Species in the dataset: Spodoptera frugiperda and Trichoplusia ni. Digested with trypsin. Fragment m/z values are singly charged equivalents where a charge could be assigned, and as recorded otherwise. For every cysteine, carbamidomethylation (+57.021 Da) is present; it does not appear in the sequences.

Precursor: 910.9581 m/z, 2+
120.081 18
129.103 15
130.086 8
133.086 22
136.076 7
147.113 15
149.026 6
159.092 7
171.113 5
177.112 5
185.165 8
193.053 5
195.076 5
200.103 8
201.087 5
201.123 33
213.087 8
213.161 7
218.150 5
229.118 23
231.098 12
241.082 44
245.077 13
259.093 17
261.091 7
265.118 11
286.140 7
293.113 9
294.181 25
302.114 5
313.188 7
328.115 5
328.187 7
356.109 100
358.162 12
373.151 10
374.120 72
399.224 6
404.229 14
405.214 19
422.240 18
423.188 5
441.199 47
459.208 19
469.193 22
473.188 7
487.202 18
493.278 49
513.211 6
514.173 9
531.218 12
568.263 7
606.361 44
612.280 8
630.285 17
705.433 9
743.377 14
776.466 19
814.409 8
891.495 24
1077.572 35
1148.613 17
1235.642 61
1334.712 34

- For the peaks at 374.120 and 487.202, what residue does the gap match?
  The spacing comes out at 113.082. That corresponds to leucine or isoleucine (L/I), residue mass 113.084.

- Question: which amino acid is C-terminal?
  Lysine, written K.

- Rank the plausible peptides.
  EEDIVSAWDAVLAQFK
Confidence: very high, 99%

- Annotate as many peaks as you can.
  120.08 = imm(F) | 129.10 = y1-H2O | 130.09 = y1-NH3 | 147.11 = y1 | 159.09 = imm(W) | 171.11 = internal AV | 185.17 = internal IV-CO | 200.10 = internal AQ | 201.12 = internal DI-CO | 213.16 = internal IV | 229.12 = internal DI | 231.10 = a2 | 241.08 = b2-H2O | 245.08 = internal ED | 259.09 = b2 | 286.14 = internal DAV | 294.18 = y2 | 302.11 = internal WD | 313.19 = internal LAQ | 328.19 = internal DIV | 356.11 = b3-H2O | 358.16 = internal EDI | 373.15 = internal AWD | 374.12 = b3 | 399.22 = internal DAVL | 404.23 = y3-H2O | 405.21 = y3-NH3 | 422.24 = y3 | 459.21 = a4 | 469.19 = b4-H2O | 487.20 = b4 | 493.28 = y4 | 568.26 = b5-H2O | 606.36 = y5 | 705.43 = y6 | 776.47 = y7 | 891.50 = y8 | 1077.57 = y9 | 1148.61 = y10 | 1235.64 = y11 | 1334.71 = y12

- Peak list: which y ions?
  y1, y2, y3, y4, y5, y6, y7, y8, y9, y10, y11 and y12.

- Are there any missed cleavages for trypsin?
  There are none.

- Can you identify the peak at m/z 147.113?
  m/z 147.113 is labelled y1, which refers to the last residue (K), charge 1+.